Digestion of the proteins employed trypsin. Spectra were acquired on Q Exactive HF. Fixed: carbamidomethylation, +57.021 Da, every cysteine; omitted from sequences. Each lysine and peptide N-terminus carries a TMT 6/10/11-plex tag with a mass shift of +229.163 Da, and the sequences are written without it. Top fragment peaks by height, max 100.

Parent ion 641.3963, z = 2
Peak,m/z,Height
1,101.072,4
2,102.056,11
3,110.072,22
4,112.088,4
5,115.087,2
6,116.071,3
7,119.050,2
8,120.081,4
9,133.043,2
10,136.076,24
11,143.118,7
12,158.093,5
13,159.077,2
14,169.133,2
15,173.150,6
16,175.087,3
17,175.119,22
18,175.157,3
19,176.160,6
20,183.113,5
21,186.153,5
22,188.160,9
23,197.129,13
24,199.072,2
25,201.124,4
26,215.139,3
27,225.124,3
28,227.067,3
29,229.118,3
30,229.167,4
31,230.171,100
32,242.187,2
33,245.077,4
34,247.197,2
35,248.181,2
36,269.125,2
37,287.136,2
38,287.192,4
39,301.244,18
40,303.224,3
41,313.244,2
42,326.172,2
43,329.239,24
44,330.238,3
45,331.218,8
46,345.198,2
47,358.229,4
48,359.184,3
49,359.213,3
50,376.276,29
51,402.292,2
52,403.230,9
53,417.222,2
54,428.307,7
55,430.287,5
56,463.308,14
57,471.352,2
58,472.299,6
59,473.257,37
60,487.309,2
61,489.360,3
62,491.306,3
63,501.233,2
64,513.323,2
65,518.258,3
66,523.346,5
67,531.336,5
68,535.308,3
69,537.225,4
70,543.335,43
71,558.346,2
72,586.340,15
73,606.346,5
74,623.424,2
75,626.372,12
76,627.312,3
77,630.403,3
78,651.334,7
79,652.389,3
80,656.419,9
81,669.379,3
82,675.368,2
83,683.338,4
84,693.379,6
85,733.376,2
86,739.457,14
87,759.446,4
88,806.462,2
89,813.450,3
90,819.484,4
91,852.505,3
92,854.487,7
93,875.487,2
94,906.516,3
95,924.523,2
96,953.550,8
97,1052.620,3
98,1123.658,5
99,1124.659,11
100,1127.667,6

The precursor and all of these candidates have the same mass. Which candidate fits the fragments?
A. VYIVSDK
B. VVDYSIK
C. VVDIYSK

C, namely VVDIYSK. Matched b and y ions: 5 for A, 9 for B and 12 for C.

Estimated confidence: almost certain
Ion assignments: whole tag 230.171 | b3 543.335 | y1 376.276 | immonium Y 136.076 | b1 329.239 | a1 301.244 | y2 463.308 | y4 739.457 | y3 626.372 | b4 656.419 | y6 953.550 | b2 428.307 | y5 854.487 | b5 819.484 | b6 906.516
Further peaks fit a co-eluting peptide: GTFASLSELHCDK [z=3] - y2 491.306 | b3 535.308 | b4 606.346 | y3 651.334 | b5 693.379 | b6 806.462